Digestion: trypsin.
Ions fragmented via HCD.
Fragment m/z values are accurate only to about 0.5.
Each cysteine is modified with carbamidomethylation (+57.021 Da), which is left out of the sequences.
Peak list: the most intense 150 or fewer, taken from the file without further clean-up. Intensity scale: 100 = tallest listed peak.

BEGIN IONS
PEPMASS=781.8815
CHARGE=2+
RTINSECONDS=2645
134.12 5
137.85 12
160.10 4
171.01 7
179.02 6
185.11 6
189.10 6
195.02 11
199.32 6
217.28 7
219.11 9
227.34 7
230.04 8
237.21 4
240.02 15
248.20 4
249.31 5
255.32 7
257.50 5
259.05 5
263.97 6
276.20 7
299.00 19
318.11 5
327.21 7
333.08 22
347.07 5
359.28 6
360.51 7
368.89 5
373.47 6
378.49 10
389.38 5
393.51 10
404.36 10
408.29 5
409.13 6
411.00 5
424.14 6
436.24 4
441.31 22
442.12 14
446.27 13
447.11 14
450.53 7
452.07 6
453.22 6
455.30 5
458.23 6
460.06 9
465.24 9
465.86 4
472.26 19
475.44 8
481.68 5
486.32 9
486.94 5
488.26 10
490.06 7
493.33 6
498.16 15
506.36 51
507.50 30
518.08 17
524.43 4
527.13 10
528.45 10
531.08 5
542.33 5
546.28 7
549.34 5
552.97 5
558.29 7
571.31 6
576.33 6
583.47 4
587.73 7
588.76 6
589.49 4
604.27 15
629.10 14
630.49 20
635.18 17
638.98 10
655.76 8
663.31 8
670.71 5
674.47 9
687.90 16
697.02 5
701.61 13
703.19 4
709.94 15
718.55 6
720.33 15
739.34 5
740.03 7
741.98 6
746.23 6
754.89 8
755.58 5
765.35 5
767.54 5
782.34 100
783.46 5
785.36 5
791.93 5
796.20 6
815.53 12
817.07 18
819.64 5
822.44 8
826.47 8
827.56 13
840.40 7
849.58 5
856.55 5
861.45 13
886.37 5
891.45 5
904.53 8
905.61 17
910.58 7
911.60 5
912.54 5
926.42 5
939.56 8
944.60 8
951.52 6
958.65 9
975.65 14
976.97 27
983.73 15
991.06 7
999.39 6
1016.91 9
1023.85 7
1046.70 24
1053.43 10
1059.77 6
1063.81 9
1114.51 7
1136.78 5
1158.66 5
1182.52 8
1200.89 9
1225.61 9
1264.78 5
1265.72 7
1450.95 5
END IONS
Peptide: IGQM[Oxidation]AAAGVIEPM[Oxidation]DK
P(correct): 99%
Other candidates: none found
Precursor error: +0.3 ppm
Intensity explained: 14%
Cleavages seen: 9 of 14
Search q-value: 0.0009
Source protein: Maltose ABC transporter, periplasmic maltose-binding protein (DR_0561, Q9RWV4)
Position in protein: 85-99
Measured neutral mass: 1561.748 Da
Peaks accounted for: [(299.00, "b3"), (409.13, "y3"), (446.27, "b4"), (488.26, "y4-H2O or y9(2+)"), (506.36, "y4"), (571.31, "b6-NH3"), (635.18, "y5"), (815.53, "b9"), (904.53, "y8"), (910.58, "b10-H2O"), (975.65, "y9"), (1046.70, "y10"), (1136.78, "b12-H2O"), (1264.78, "y12")]